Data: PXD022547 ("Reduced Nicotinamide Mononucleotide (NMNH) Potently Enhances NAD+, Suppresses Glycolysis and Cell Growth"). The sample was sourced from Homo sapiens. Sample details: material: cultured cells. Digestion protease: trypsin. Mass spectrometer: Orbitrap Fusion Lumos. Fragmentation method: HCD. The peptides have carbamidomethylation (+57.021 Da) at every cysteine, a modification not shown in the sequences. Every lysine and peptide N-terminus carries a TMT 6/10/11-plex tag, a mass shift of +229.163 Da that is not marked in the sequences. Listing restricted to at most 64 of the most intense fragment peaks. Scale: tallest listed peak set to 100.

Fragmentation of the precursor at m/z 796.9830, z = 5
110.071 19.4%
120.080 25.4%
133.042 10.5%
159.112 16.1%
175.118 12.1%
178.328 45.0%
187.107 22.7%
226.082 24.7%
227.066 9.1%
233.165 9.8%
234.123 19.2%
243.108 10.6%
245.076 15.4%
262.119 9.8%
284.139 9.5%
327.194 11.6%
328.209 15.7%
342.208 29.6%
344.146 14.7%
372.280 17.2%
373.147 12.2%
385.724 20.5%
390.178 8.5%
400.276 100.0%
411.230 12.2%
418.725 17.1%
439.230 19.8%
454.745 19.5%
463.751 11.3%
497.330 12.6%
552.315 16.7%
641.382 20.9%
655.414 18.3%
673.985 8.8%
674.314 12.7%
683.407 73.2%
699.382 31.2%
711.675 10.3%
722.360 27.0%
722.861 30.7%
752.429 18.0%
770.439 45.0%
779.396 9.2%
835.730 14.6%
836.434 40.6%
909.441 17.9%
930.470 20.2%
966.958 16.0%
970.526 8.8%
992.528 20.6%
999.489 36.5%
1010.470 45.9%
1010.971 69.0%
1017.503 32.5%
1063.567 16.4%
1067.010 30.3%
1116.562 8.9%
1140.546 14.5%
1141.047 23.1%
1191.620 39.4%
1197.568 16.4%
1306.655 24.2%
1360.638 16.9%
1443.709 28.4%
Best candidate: GLPWSCSVEDVQNFLSDCTIHDGAAGVHFIYTR, probability 0.99
Mods: only the fixed ones | Chemical formula: C173[13C]4H263N46[15N]O54S2 | Monoisotopic mass: 3979.8824 Da | Explained intensity: 82% | Backbone bonds with an ion: 24 of 32 | Source protein: Heterogeneous nuclear ribonucleoprotein F (HNRNPF, P52597) | Position in protein: 17-49 | Protein's organism: Homo sapiens | Neutral mass: 3979.879 Da
Fragment assignments: 110.071 (imm H), 120.080 (imm F), 133.042 (imm C(cam)), 159.112 (int. SV-CO), 175.118 (y1), 187.107 (int. SV), 227.066 (int. ED-H2O), 234.123 (int. NF-CO), 243.108 (int. QN), 245.076 (int. ED), 262.119 (int. NF), 284.139 (int. PW), 344.146 (int. VED), 372.280 (a2), 390.178 (int. QNF), 400.276 (b2), 418.725 (y6++), 439.230 (y3), 497.330 (b3), 552.315 (y4), 655.414 (a4), 673.985 (y18+++), 674.314 (y18+++ M+1), 683.407 (b4), 699.382 (y5), 711.675 (y19+++), 722.360 (y13++), 722.861 (y13++ M+1), 752.429 (b5-H2O), 770.439 (b5), 836.434 (y6), 909.441 (y16++), 930.470 (b6), 966.958 (y17++), 992.528 (y8), 999.489 (b7-H2O), 1010.470 (y18++), 1010.971 (y18++ M+1), 1017.503 (b7), 1063.567 (y9), 1067.010 (y19++), 1116.562 (b8), 1140.546 (y20++), 1141.047 (y20++ M+1), 1191.620 (y11), 1197.568 (y21++), 1306.655 (y12), 1360.638 (b10), 1443.709 (y13)